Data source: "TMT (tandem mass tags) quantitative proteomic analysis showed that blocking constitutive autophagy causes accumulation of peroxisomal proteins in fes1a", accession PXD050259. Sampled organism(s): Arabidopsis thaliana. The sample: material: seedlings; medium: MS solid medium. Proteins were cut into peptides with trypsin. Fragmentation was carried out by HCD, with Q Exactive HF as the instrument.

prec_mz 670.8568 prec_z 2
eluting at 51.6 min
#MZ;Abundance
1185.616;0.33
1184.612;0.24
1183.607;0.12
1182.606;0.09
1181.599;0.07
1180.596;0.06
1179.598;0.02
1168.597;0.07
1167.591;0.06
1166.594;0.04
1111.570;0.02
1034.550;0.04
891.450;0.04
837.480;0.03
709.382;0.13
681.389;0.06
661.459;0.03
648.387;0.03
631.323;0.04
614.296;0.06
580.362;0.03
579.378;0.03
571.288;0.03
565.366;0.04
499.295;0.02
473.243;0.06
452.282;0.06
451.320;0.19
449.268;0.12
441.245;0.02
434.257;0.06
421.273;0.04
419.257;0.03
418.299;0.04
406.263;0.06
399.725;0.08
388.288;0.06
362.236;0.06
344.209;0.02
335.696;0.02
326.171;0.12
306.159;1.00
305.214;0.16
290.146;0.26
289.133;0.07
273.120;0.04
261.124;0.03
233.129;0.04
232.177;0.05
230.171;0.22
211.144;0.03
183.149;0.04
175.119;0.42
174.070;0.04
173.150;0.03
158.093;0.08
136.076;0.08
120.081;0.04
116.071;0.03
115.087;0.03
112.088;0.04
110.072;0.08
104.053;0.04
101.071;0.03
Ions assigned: 175.12 y1; 290.15 y2; 305.21 intact tag; 158.09 y1-NH3; 452.28 b1; 614.30 y5-H2O; 273.12 y2-NH3; 112.09 immonium R-NH3; 1034.55 b7-NH3; 120.08 immonium F; 565.37 b2; 1166.59 b8; 837.48 b5; 101.07 immonium Q
Peptide matches: {"[+304.2071]-FLSGQVDDR": "confident"}
Calculated monoisotopic mass: 1339.7057 Da; Precursor mass error: -4.9 ppm; Bond coverage: 5 of 8; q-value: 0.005; Neutral mass: 1339.699 Da